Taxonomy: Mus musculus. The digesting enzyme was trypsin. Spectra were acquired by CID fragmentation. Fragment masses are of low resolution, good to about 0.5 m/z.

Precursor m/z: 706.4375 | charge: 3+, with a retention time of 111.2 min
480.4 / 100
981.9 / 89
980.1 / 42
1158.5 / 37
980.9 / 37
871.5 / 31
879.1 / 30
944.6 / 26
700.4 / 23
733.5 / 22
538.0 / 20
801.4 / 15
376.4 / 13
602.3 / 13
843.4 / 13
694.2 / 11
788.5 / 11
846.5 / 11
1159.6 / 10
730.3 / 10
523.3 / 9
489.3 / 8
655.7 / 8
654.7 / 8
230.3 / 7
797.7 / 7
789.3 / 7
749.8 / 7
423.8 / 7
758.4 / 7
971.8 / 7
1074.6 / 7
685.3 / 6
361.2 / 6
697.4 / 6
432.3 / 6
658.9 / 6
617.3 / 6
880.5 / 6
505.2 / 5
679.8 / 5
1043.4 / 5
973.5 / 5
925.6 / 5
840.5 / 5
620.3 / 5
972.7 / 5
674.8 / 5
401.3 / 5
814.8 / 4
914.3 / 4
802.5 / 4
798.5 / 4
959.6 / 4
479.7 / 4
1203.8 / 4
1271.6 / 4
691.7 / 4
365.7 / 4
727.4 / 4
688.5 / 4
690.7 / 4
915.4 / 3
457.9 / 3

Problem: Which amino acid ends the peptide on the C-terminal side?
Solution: Lysine [K].

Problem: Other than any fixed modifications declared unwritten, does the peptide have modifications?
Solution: Yes. Reportable: a TMT 6/10/11-plex tag on the N-terminus, a TMT 6/10/11-plex tag on K12 and a TMT 6/10/11-plex tag on K13.

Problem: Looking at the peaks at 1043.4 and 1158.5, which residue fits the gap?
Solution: The gap is 115.1, which matches aspartate (D), residue mass 115.0.

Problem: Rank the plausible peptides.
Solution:
#1 [TMT6plex]-MAGLQALEDIIK[TMT6plex]K[TMT6plex] (prob. 0.99)

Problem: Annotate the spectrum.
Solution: 361.2 b1; 376.4 y1; 401.3 b6(2+); 423.8 y3(2+); 432.3 b2; 480.4 y4(2+); 489.3 b3; 538.0 y5(2+) or y10-H2O(3+); 602.3 b4 or y6(2+); 658.9 y7(2+); 694.2 y8(2+); 700.4 precursor-H2O(3+); 730.3 b5; 733.5 y2; 758.4 y9(2+); 801.4 b6; 802.5 b6+i; 843.4 y11(2+); 846.5 y3; 871.5 b12(2+); 879.1 y12(2+); 959.6 y4; 1043.4 b8; 1074.6 y5; 1158.5 b9; 1159.6 b9+i; 1203.8 y6; 1271.6 b10

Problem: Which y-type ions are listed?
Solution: y1, y2, y3, y4, y5, y6, y7, y8, y9, y11 and y12.